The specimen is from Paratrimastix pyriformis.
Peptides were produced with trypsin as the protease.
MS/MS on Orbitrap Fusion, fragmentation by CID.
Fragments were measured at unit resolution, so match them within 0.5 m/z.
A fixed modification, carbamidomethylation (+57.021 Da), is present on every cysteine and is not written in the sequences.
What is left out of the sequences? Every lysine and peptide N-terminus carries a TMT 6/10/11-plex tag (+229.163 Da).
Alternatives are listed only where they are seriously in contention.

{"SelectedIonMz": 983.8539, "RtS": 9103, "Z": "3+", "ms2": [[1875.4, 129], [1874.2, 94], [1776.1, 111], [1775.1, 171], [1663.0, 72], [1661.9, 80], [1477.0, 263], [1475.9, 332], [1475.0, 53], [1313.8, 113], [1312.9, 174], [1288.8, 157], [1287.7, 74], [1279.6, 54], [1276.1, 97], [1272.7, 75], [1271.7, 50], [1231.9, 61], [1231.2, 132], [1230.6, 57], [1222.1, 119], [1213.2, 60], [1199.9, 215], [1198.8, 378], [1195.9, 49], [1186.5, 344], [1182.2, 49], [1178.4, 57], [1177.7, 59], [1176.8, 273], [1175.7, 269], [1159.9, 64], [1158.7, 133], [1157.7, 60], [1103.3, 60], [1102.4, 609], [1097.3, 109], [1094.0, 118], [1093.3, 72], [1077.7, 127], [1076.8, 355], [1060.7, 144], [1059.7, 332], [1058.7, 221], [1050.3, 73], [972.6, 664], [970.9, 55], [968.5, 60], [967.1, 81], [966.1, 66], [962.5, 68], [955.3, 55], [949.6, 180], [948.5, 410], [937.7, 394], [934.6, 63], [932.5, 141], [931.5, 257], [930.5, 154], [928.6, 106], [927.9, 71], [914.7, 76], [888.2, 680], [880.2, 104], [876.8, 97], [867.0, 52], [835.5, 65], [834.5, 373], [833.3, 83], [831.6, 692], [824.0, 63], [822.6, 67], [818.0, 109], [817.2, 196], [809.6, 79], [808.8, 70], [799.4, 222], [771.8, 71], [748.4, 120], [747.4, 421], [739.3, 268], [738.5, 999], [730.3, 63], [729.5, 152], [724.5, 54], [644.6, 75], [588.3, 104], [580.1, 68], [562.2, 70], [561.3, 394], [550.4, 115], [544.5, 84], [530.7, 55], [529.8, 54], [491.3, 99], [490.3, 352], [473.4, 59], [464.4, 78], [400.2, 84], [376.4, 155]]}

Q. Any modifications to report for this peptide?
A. Nope.

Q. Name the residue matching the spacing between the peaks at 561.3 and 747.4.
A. Gap of 186.1 observed, consistent with residue mass 186.1 for tryptophan (W).

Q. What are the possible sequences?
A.
1. AVGWGVENGVNYWIVQNSWANK	99%

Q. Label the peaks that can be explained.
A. 376.4 [y1]; 400.2 [b2]; 473.4 [y2-NH3]; 490.3 [y2]; 491.3 [y2 13C]; 544.5 [y3-NH3]; 550.4 [b9^2+]; 561.3 [y3]; 562.2 [y3 13C]; 588.3 [y8^2+]; 729.5 [y4-H2O or b12-H2O^2+]; 738.5 [b12^2+]; 747.4 [y4]; 748.4 [y4 13C]; 799.4 [b6]; 822.6 [b13-H2O^2+]; 831.6 [b13^2+]; 834.5 [y5]; 835.5 [y5 13C]; 876.8 [y12^2+]; 888.2 [b14^2+]; 928.6 [b7]; 930.5 [y6-H2O]; 931.5 [y6-NH3]; 932.5 [y6-NH3 13C]; 937.7 [b15^2+]; 948.5 [y6]; 949.6 [y6 13C]; 1058.7 [b17^2+]; 1102.4 [b18^2+]; 1157.7 [y8-H2O]; 1158.7 [y8-NH3]; 1159.9 [y8-NH3 13C]; 1175.7 [y8]; 1186.5 [b19-H2O^2+]; 1198.8 [b10]; 1199.9 [b10 13C]; 1230.6 [b20^2+]; 1271.7 [y9-NH3]; 1276.1 [y20^2+]; 1287.7 [b21^2+]; 1288.8 [y9]; 1312.9 [b11]; 1313.8 [b11 13C]; 1475.0 [y10]; 1475.9 [b12]; 1477.0 [b12 13C]; 1661.9 [b13]; 1663.0 [b13 13C]; 1775.1 [b14]; 1776.1 [b14 13C]; 1874.2 [b15]; 1875.4 [b15 13C]

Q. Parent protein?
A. Gut-specific cysteine proteinase (PAPYR_6315, A0ABQ8UFJ1), residues 241 to 262.

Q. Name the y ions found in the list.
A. y1, y2, y3, y4, y5, y6, y8, y9, y10, y12 and y20.

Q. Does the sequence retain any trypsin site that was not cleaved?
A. There are none.